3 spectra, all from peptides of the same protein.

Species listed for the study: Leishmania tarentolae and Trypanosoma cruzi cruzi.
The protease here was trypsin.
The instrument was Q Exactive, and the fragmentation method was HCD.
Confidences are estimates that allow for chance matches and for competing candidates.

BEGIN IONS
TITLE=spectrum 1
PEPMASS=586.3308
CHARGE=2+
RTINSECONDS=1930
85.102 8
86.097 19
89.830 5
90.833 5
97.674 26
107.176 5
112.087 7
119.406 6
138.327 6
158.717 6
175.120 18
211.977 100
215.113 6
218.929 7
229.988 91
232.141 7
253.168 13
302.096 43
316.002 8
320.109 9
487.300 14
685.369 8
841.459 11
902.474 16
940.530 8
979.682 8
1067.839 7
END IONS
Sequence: IRAQSEGVVGR, 0.99
Labelled peaks:
86.097,imm L/I
112.087,imm R-17
175.120,y1
215.113,y2-17
232.141,y2
253.168,b2-17
487.300,y5
685.369,b6
841.459,b8
902.474,y9
940.530,b9

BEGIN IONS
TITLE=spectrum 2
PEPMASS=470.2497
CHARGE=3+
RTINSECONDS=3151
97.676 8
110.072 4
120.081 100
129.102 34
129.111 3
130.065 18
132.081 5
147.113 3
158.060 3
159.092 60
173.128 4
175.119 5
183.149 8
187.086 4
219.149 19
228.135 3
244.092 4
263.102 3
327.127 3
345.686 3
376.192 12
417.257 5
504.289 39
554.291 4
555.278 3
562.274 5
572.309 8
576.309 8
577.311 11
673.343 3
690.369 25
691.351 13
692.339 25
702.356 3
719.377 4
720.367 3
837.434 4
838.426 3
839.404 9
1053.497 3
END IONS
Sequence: KVQDTFWSNRK, 0.99
Labelled peaks:
120.081,imm F
129.102,y1-18
147.113,y1
159.092,imm W
228.135,int(VQ)
244.092,int(QD)
345.686,y5^2+
417.257,y3
504.289,y4
554.291,b5-18
555.278,b5-17
572.309,b5
673.343,y5-17
690.369,y5
702.356,b6-17
719.377,b6
837.434,y6
1053.497,y8

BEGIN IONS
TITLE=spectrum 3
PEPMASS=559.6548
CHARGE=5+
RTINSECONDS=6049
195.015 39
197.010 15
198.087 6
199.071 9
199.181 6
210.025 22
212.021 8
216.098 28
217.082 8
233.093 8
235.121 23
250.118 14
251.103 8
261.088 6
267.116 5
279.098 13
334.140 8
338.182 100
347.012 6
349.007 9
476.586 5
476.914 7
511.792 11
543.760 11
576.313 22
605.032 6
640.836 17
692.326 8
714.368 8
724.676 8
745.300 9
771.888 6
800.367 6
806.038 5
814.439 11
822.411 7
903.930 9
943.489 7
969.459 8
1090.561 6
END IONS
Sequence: TNYDEPHMYTDFEETKAIRDYR, 0.99
Labelled peaks:
198.087,b2-18
199.071,b2-17
216.098,b2
217.082,int(TD)
235.121,int(PH)
251.103,int(YD-28)
279.098,int(YD)
338.182,y2
476.586,y11^3+
511.792,y8^2+
576.313,y9^2+
640.836,y10^2+
692.326,y16^3+
714.368,y11^2+
724.676,y17^3+
745.300,int(PHMYTD)
771.888,y12^2+
806.038,y19^3+
822.411,y13^2+
903.930,y14^2+
969.459,y15^2+

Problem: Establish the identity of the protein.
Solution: Uncharacterized protein (LtaPh_2824300, A0A640KLN4, Leishmania tarentolae).

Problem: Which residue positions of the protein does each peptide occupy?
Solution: IRAQSEGVVGR (106-116), TNYDEPHMYTDFEETKAIRDYR (148-169), KVQDTFWSNRK (200-210).

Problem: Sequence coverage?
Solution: 18% of the sequence (44 out of 244 residues).